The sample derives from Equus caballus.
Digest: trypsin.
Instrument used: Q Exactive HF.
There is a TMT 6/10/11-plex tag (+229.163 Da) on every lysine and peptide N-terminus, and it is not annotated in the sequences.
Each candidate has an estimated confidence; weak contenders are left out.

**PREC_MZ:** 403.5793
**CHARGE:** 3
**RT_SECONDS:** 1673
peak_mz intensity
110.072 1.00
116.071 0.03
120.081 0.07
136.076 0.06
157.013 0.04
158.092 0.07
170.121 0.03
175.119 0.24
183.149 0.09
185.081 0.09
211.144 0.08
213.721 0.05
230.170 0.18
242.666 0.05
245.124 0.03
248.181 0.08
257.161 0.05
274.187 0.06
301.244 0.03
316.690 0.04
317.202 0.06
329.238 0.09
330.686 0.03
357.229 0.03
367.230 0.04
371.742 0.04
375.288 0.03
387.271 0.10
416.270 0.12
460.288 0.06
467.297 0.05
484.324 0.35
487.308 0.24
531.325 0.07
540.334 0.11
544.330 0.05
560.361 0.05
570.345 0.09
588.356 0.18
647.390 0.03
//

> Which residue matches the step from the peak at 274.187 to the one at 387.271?
gap=113.084; residue=leucine or isoleucine (L/I); residue mass=113.084

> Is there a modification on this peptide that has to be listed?
No, none.

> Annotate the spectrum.
175.12,y1
274.19,y2
387.27,y3
484.32,y4
242.67,y4^2
317.20,b1
416.27,b2
487.31,b3
588.36,b4
158.09,y1-17
257.16,y2-17
467.30,y4-17
570.35,b4-18
560.36,a4
183.15,internal-PI-28
211.14,internal-PI
110.07,immonium H
230.17,tag ion

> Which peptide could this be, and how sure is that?
SVATHPIVR (secure)